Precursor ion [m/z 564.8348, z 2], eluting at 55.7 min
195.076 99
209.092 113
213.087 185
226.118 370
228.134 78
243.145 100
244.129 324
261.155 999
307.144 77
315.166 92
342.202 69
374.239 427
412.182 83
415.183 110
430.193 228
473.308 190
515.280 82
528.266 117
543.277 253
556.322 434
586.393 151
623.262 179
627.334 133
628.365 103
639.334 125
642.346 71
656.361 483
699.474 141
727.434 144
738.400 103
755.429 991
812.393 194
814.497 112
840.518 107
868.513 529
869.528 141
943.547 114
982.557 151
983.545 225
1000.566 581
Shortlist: {"KGEDILVINK": 0.99}
Modifications: none
Formula: C50H89N13O16
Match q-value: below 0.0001
Protein match: Aconitate hydratase A (aco, O67656)
Taxon: Aquifex aeolicus
Precursor neutral mass: 1127.655 Da
Order taken from the database: none
Peak assignments:
195.076 99 none
209.092 113 none
213.087 185 none
226.118 370 none
228.134 78 int(IN)
243.145 100 y2-H2O
244.129 324 y2-NH3
261.155 999 y2
307.144 77 none
315.166 92 b3
342.202 69 int(DIL)
374.239 427 y3
412.182 83 b4-H2O
415.183 110 int(GEDI)
430.193 228 b4
473.308 190 y4
515.280 82 a5
528.266 117 none
543.277 253 b5
556.322 434 precursor-NH3^2
586.393 151 y5
623.262 179 none
627.334 133 none
628.365 103 a6
639.334 125 b6-NH3
642.346 71 none
656.361 483 b6
699.474 141 y6
727.434 144 a7
738.400 103 b7-NH3
755.429 991 b7
812.393 194 none
814.497 112 y7
840.518 107 a8
868.513 529 b8
869.528 141 none
943.547 114 y8
982.557 151 b9
983.545 225 y9-NH3
1000.566 581 y9

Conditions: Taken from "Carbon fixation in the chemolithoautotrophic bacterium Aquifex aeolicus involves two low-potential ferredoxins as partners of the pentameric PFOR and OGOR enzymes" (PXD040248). The specimen is from Aquifex aeolicus. The sample: strain: VF5; material: cells; medium: SME mineral medium with H2/CO2 and thiosulfate; time: late exponential phase; extract: soluble fraction. Peptides were generated by digestion with trypsin. Peptides were fragmented with HCD and the spectra were recorded on Q Exactive.